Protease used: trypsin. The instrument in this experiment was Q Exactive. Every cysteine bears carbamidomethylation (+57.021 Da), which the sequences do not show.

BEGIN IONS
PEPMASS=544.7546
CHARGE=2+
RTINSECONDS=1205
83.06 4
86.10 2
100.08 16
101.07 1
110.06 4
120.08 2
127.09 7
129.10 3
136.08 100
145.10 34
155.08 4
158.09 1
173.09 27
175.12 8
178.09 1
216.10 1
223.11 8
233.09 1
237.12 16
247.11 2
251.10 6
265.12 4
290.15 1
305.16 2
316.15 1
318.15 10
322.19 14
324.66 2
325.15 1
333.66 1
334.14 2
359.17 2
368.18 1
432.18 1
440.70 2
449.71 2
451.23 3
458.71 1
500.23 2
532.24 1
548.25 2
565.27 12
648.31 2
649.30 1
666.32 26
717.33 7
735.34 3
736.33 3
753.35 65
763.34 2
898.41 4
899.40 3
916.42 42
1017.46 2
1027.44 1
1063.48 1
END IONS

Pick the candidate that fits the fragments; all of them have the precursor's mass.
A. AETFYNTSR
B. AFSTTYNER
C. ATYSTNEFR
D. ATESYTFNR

Option C.

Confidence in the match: 99%
Fragment ions:
120.08 imm. F
136.08 imm. Y
145.10 a2
155.08 b2-H2O
158.09 y1-NH3
173.09 b2
175.12 y1
216.10 internal-TN
223.11 internal-YS-CO
233.09 internal-YS-H2O
237.12 internal-TY-CO
247.11 internal-TY-H2O
251.10 internal-YS
265.12 internal-TY
305.16 y2-NH3
318.15 b3-H2O
322.19 y2
324.66 y5-H2O++
325.15 y5-NH3++
333.66 y5++
368.18 y6-H2O++
449.71 y7-H2O++
451.23 y3
458.71 y7++
500.23 y8-H2O++
548.25 y4-NH3
565.27 y4
648.31 y5-H2O
649.30 y5-NH3
666.32 y5
735.34 y6-H2O
736.33 y6-NH3
753.35 y6
898.41 y7-H2O
899.40 y7-H2O 13C
916.42 y7
1017.46 y8